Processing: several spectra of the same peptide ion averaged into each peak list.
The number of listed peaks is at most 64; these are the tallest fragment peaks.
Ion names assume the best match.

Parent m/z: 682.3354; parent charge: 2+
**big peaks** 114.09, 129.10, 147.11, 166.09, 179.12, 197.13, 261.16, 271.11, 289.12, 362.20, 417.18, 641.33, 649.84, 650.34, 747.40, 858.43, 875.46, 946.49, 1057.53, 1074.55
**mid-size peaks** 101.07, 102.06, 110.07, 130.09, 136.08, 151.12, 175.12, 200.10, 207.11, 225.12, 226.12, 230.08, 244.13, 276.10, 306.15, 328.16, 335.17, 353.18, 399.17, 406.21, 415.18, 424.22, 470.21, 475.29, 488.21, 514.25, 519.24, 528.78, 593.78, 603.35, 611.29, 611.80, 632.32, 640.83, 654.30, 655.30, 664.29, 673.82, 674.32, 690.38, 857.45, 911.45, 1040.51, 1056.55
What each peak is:
- 147.11: y1 +K
- 261.16: y2 +N
- 362.20: y3 +T
- 475.29: y4 +L
- 603.35: y5 +Q
- 690.38: y6 +S
- 747.40: y7 +G
- 875.46: y8 +Q
- 946.49: y9 +A
- 1074.55: y10 +Q
- 129.10: y1-H2O
- 130.09: y1-NH3
- 244.13: y2-NH3
- 857.45: y8-H2O
- 858.43: y8-NH3
- 1056.55: y10-H2O
- 1057.53: y10-NH3
- 528.78: y10-H2O++
- 226.12: b2-CH4SO
- 650.34: p-CH4SO++
- 673.82: p-NH3++
- 328.16: internal-QAQ
- 101.07: imm(Q)
- 674.32: p-NH3++ iso1
Leading candidate: [+43.0058]-VM[+15.9949]QAQGSQLTNK
Probability: 99%
PTMs: carbamylation on the N-terminus and oxidation on M2 | Molecular formula: C54H94N18O21S | Calculated monoisotopic mass: 1362.6562 Da | Bond coverage: 10 of 11 | Protein match: Serine hydroxymethyltransferase (glyA, P0A825) | Protein positions: 43-54 | Species: Escherichia coli

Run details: Origin (species): Escherichia coli. MS/MS fragmentation: HCD.